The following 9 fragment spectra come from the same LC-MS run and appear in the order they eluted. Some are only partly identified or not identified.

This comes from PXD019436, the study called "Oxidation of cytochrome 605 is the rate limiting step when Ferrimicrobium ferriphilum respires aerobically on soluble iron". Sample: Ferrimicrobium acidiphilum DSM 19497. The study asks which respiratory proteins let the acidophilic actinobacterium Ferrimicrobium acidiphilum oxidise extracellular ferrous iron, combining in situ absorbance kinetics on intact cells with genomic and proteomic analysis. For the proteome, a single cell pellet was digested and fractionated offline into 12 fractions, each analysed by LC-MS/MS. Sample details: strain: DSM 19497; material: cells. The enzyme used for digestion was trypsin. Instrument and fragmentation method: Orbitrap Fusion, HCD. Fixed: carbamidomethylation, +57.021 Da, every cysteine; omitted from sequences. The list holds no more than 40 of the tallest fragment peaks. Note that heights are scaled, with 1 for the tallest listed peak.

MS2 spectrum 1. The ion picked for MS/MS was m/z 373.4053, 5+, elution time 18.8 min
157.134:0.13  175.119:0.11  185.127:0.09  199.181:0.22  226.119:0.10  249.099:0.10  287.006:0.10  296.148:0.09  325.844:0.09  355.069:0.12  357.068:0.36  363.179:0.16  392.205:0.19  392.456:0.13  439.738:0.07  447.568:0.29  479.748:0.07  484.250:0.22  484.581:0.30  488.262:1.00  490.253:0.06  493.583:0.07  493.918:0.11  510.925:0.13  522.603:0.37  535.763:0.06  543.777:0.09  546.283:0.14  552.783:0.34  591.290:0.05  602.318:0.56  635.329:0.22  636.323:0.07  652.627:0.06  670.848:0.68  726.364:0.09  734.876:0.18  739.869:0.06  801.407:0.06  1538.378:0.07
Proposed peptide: LLAPQHVEPSRPPHER - 0.99
Calculated mass: 1861.9911 Da
Share of listed intensity explained: 69%
Organism: Ferrimicrobium acidiphilum
Precursor neutral mass: 1861.990 Da
Peaks accounted for: 157.13 = internal LA-CO, 175.12 = y1, 185.13 = internal LA, 199.18 = a2, 226.12 = internal PQ, 325.84 = y8+++, 363.18 = internal PQH, 439.74 = y7++, 447.57 = y11+++, 479.75 = y8-NH3++, 488.26 = y8++, 490.25 = y12+++, 522.60 = y13+++, 543.78 = y9-H2O++, 546.28 = y14+++, 552.78 = y9++, 591.29 = internal PQHVE, 602.32 = y10++, 635.33 = y5, 670.85 = y11++, 726.36 = y12-NH3++, 734.88 = y12++

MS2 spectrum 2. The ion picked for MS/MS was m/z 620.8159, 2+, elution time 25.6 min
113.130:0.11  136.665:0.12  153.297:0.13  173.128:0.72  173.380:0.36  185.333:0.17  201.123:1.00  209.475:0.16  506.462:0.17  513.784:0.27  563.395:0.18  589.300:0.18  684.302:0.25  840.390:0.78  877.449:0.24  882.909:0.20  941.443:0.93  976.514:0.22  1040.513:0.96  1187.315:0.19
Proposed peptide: TVVTGVEM(+15.99)FNK - 0.90
Calculated mass: 1239.6169 Da
Share of listed intensity explained: 66%
Organism: Ferrimicrobium acidiphilum
Precursor neutral mass: 1239.617 Da
Peaks accounted for: 173.13 = a2, 201.12 = b2, 684.30 = y5, 840.39 = y7, 941.44 = y8, 976.51 = y9-CH4SO, 1040.51 = y9

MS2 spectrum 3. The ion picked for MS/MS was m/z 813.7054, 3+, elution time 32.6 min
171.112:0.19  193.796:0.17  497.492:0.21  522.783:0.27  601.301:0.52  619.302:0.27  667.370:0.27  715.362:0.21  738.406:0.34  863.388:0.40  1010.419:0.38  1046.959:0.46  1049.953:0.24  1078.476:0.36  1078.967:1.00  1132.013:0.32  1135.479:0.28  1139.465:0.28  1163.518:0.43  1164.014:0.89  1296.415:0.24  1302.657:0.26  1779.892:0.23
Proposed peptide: IGLGDAM(+15.99)REIEVEM(+15.99)DEGTDQAK - 0.90
Calculated mass: 2438.0941 Da
Share of listed intensity explained: 51%
Organism: Ferrimicrobium acidiphilum
Precursor neutral mass: 2438.094 Da
Peaks accounted for: 171.11 = b2, 601.30 = b11++, 619.30 = y6, 715.36 = b13++, 863.39 = y8, 1010.42 = y9, 1049.95 = y18++, 1078.48 = y19++, 1139.47 = y10, 1163.52 = y21++, 1164.01 = y21++ isotope

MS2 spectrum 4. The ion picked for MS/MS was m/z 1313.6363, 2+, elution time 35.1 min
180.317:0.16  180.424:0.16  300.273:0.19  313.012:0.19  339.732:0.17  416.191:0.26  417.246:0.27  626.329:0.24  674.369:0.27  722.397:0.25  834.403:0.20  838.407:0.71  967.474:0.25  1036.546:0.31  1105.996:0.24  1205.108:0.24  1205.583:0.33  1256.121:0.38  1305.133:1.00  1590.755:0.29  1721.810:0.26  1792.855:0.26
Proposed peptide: DSGRPLPDVVGQESNGLACAWQAAK - 0.90
Calculated mass: 2625.2605 Da
Share of listed intensity explained: 63%
Organism: Ferrimicrobium acidiphilum
Precursor neutral mass: 2625.258 Da
Peaks accounted for: 416.19 = b4, 417.25 = y4, 626.33 = b6, 674.37 = y6, 834.40 = y7, 838.41 = b8, 1036.55 = b10, 1256.12 = y24++, 1305.13 = precursor-NH3++, 1590.76 = y15, 1792.86 = b18

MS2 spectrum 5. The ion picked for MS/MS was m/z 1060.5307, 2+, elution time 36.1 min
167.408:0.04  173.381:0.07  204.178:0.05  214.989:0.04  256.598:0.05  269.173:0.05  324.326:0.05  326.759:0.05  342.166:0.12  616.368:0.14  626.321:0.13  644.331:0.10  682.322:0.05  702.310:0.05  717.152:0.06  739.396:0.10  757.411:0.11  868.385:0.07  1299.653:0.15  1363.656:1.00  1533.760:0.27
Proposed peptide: SAISEVGLPEGLVGM(+15.99)ATETSR - 0.60
Precursor neutral mass: 2119.047 Da
Peaks accounted for: 626.32 = b7-H2O, 644.33 = b7, 739.40 = b8-H2O, 757.41 = b8, 868.39 = y8, 1299.65 = y13-CH4SO, 1363.66 = y13, 1533.76 = y15

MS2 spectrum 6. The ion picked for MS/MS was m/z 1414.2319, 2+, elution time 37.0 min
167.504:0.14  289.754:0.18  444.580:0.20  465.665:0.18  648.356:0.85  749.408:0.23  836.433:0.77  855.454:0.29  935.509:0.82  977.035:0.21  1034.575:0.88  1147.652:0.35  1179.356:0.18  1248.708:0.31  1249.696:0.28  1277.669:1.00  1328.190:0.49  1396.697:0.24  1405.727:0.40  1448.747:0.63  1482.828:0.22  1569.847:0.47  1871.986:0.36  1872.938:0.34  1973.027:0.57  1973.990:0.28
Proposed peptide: ATTPTGINVTSNTSAYTIVVSTPTTTTK - 0.90
Calculated mass: 2826.4498 Da
Share of listed intensity explained: 76%
Organism: Ferrimicrobium acidiphilum
Precursor neutral mass: 2826.449 Da
Peaks accounted for: 648.36 = y6, 749.41 = y7, 836.43 = y8, 855.45 = b9, 935.51 = y9, 1034.58 = y10, 1147.65 = y11, 1248.71 = y12, 1277.67 = y25++, 1328.19 = y26++, 1405.73 = precursor-NH3++, 1482.83 = y14, 1569.85 = y15, 1871.99 = y18, 1973.03 = y19, 1973.99 = b20-H2O

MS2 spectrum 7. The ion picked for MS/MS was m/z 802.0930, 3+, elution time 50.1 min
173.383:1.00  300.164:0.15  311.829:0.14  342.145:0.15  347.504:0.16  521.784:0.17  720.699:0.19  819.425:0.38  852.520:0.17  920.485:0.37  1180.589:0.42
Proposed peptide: LLPSSQLIGESVM(+15.99)LTDLTLDSR - 0.60
Precursor neutral mass: 2403.257 Da
Peaks accounted for: 819.43 = y7, 852.52 = b8, 920.49 = y8, 1180.59 = y10

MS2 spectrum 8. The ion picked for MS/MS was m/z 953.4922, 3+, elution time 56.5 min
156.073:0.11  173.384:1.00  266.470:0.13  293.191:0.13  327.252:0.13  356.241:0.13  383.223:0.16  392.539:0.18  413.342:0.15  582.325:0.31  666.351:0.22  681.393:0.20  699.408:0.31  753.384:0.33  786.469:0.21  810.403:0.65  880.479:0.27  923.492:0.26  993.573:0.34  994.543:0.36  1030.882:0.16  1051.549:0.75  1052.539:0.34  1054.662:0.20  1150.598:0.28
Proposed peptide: NIATTVVPDAFFVGEFVGAIGSGYIADK - 0.90
Calculated mass: 2857.4538 Da
Share of listed intensity explained: 41%
Organism: Ferrimicrobium acidiphilum
Precursor neutral mass: 2857.455 Da
Peaks accounted for: 582.33 = b6-H2O, 666.35 = y6, 681.39 = b7-H2O, 699.41 = b7, 753.38 = y7, 810.40 = y8, 923.49 = y9, 1051.55 = y11

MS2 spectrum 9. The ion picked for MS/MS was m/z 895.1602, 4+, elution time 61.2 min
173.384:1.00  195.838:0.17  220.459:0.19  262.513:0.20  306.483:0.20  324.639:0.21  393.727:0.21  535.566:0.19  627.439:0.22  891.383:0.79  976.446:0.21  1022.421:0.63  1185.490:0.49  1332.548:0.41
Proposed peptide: ASFNAADEGLAGIQQLAGDATMLFYMSDEAQEGR - 0.60
Precursor neutral mass: 3576.612 Da
Peaks accounted for: 891.38 = y8, 976.45 = b10, 1022.42 = y9, 1185.49 = y10, 1332.55 = y11